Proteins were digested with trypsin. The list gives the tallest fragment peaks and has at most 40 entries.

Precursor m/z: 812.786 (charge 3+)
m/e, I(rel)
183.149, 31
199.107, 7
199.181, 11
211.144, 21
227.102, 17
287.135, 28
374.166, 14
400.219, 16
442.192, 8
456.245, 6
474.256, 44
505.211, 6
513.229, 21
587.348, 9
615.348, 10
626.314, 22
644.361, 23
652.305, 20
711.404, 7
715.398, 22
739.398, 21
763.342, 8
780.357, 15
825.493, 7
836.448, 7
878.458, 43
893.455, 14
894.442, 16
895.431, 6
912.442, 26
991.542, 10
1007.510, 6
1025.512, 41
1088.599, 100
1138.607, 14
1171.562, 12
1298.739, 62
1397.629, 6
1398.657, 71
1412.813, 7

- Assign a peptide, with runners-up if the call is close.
  SAQLPAGSEAILPLPLYAGLPTEK
Estimated confidence: 0.99

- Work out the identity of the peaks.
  {"183.15": "int LP-CO", "199.11": "int PT", "211.14": "int LP", "287.14": "b3", "400.22": "b4", "442.19": "int PAGSE", "456.25": "y4-H2O", "474.26": "y4", "513.23": "int PAGSEA", "615.35": "int PLYAGL", "644.36": "y6", "715.40": "y7", "878.46": "y8", "912.44": "b10", "991.54": "y9", "1007.51": "b11-H2O", "1088.60": "y10", "1138.61": "b12", "1298.74": "y12"}

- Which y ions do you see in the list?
  y4, y6, y7, y8, y9, y10 and y12.

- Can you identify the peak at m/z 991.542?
  The peak at m/z 991.542 comes from y9, that is, the last 9 residues (LYAGLPTEK), charge 1+.

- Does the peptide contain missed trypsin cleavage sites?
  Missed cleavages: none.